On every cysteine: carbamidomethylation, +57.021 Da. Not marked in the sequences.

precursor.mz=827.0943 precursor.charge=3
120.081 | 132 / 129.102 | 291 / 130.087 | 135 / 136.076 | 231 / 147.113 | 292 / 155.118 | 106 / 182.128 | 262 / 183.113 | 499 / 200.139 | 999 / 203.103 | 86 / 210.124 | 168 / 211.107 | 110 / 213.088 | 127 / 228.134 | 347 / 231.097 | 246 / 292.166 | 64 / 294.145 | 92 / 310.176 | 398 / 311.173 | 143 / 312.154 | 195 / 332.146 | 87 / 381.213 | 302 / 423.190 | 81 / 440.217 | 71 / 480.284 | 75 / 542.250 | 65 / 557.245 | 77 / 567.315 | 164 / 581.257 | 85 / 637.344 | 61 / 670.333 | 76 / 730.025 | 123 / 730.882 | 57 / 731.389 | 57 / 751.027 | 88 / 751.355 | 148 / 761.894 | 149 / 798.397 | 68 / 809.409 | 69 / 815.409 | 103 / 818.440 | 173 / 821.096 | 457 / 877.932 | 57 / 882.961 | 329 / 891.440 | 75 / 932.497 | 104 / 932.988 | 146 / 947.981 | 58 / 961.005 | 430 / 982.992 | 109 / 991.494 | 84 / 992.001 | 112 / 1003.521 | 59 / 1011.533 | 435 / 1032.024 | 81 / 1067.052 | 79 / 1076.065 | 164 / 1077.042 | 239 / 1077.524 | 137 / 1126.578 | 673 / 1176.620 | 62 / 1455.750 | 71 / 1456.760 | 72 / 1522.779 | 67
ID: QVTETGVELSNEERNLLSVAYK
Estimated confidence: 99%
Other candidates: none
Modified residues: none
Monoisotopic mass: 2478.2602 Da
Precursor error: +0.4 ppm
Intensity explained: 73%
Backbone bonds with an ion: 13 of 21
Observed mass: 2478.261 Da
Order not fixed by the main ion series: Q1-V2, S10-L17
Fragment assignments: 200.14 (a_2) | 1126.58 (y_20²⁺) | 821.10 (precursor-H2O³⁺) | 1011.53 (y_18²⁺) | 961.01 (y_17²⁺) | 310.18 (y_2) | 228.13 (b_2) | 882.96 (y_15²⁺) | 381.21 (y_3) | 147.11 (y_1) | 129.10 (y_1-H2O) | 231.10 (int(TE)) | 1077.04 (b_20-NH3²⁺) | 136.08 (immonium Y) | 312.15 (b_3-NH3) | 818.44 (y_14²⁺) | 210.12 (b_2-H2O) | 1076.07 (y_19²⁺) | 567.32 (y_5) | 761.89 (y_13²⁺) | 311.17 (b_3-H2O) | 130.09 (y_1-NH3) | 213.09 (int(TE-H2O)) | 992.00 (b_18-NH3²⁺) | 211.11 (b_2-NH3) | 932.50 (y_16²⁺) | 332.15 (int(TET)) | 203.10 (int(TE-CO)) | 991.49 (b_18-H2O²⁺) | 1067.05 (y_19-H2O²⁺) | 480.28 (y_4) | 891.44 (b_16-H2O²⁺) | 440.22 (b_4-H2O) | 1522.78 (y_13) | 542.25 (b_5-NH3) | 292.17 (y_2-H2O) | 947.98 (b_17-H2O²⁺)

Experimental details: Digestion of the proteins employed trypsin. Which instrument? Q Exactive HF.